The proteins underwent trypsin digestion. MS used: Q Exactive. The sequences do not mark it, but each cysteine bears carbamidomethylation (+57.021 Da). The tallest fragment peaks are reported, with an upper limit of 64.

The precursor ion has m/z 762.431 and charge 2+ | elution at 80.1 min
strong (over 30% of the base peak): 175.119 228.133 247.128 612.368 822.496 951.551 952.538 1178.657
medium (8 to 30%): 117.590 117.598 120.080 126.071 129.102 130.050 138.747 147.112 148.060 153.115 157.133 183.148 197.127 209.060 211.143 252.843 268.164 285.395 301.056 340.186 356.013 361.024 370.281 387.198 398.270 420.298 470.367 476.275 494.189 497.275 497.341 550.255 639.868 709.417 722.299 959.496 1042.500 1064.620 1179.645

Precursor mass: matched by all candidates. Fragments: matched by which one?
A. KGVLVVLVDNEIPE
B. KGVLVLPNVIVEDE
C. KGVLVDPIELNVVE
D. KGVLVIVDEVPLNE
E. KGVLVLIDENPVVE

Choice C, KGVLVDPIELNVVE. Count the b and y ions that match: 3 for A, 3 for B, 11 for C, 3 for D and 5 for E.

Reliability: 99%
Labelled peaks:
y1-H2O: 130.05
y1: 148.06
internal PI-CO: 183.15
internal PI: 211.14
internal LN: 228.13
y2: 247.13
b3-NH3: 268.16
internal PIE: 340.19
b4: 398.27
b9++: 476.28
b5: 497.34
b6: 612.37
b7: 709.42
b8: 822.50
b9: 951.55
b10: 1064.62
b11: 1178.66